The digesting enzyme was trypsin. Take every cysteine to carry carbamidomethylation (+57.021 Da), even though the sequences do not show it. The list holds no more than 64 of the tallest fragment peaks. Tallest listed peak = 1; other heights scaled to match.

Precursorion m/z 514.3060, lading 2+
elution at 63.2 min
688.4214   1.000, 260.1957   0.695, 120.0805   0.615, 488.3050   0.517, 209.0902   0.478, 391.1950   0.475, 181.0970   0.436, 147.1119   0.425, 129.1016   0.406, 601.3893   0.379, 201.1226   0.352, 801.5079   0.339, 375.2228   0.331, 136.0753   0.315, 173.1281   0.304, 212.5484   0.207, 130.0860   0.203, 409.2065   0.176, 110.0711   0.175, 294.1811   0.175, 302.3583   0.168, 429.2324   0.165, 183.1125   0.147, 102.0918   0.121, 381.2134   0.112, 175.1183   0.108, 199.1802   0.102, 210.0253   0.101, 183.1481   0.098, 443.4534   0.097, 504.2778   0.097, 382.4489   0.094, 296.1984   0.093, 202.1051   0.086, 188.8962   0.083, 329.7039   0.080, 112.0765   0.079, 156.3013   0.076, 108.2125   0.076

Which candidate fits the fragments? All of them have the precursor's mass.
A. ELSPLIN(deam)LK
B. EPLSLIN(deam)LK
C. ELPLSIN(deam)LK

B, EPLSLIN(deam)LK.

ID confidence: very high
Matched peaks:
y1+ 147.1119
y2+ 260.1957
y3+ 375.2228
y4+ 488.3050
y5+ 601.3893
y6+ 688.4214
y7+ 801.5079
y1-H2O+ 129.1016
y1-NH3+ 130.0860
b2-H2O+ 209.0902
b4-H2O+ 409.2065
internal LS-CO 173.1281
internal LS-H2O 183.1125
internal LS 201.1226
internal SLIN(deam) 429.2324